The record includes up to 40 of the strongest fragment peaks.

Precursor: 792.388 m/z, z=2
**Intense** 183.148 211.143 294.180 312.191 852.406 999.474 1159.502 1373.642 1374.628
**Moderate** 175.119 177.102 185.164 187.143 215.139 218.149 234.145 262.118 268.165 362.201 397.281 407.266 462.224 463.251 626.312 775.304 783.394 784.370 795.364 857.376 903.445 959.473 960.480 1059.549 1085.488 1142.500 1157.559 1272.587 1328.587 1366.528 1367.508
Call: PLTIC[Carbamidomethyl]FPEYTGASK [very high, 99%]
Modifications: carbamidomethylation on C5 | Intensity explained: 69% | Measured neutral mass: 1582.761 Da | Residues whose order the peaks leave open: P1-L2, P7-E8, G11-A12, S13-K14
Fragment assignments: 183.15 a2, 187.14 internal LT-CO, 211.14 b2, 215.14 internal LT, 234.15 y2, 294.18 b3-H2O, 312.19 b3, 362.20 y4, 407.27 b4-H2O, 463.25 y5, 626.31 y6, 852.41 y8, 999.47 y9, 1159.50 y10, 1272.59 y11, 1373.64 y12

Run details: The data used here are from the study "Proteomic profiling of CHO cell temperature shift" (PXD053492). The sample was taken from Cricetulus griseus. Sample details: strain: CHO-K1 (monoclonal antibody producing); material: cells; medium: SFM-II; treatment: temperature shift to 31 °C. Digestion enzyme: trypsin. The measurements used Orbitrap Eclipse as the mass spectrometer and HCD for fragmentation.